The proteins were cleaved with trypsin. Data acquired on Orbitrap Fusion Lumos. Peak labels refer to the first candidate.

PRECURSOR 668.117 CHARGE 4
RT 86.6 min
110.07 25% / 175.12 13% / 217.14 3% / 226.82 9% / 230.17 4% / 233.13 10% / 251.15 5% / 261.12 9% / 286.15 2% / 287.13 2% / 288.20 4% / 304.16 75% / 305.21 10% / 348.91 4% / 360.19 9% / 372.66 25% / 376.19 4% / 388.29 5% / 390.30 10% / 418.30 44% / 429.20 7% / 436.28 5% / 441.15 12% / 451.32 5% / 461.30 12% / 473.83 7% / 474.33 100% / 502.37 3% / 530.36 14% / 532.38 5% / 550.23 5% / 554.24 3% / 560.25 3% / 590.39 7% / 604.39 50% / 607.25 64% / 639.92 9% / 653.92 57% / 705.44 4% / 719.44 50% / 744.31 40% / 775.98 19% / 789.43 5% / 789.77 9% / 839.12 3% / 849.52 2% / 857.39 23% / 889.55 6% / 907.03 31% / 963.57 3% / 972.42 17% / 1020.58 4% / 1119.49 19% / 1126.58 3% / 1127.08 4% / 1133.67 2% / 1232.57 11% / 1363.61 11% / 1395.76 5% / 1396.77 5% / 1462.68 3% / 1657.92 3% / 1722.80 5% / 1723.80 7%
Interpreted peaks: 110.07 imm H | 175.12 y1 | 233.13 PY-28 internal | 251.15 LH internal | 261.12 PY internal | 286.15 y2-18 | 287.13 y2-17 | 304.16 y2 | 305.21 tag ion | 360.19 PYV internal | 372.66 y6(2+) | 376.19 LFD internal | 390.30 a1 | 418.30 b1 | 429.20 y7(2+) | 441.15 HGMD internal | 474.33 b3(2+) | 502.37 PK(+304.21)-28 internal | 530.36 PK(+304.21) internal | 550.23 y4 | 560.25 y9(2+) | 604.39 b5(2+) | 607.25 y5 | 653.92 b6(2+) | 719.44 b7(2+) | 744.31 y6 | 775.98 b8(2+) | 789.43 b15(3+) | 789.77 b15(3+)+i | 849.52 b9(2+) | 857.39 y7 | 889.55 PK(+304.21)PYV internal | 907.03 b10(2+) | 963.57 b11(2+) | 972.42 y8 | 1020.58 PK(+304.21)PYVM internal | 1119.49 y9 | 1126.58 y16(2+) | 1127.08 y16(2+)+i | 1232.57 y10 | 1363.61 y11 | 1462.68 y12 | 1722.80 y14 | 1723.80 y14+i
Sequence: (+304.21)-LPK(+304.21)PYVMLFDLHGMDER
Probability correct: 0.99
PTMs: a TMTpro tag on the N-terminus and a TMTpro tag on K3
Matched intensity: 89%
Backbone bonds with an ion: 13 of 16
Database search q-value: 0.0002
Residues the ladder does not order: P2-K3, P4-Y5, M14-D15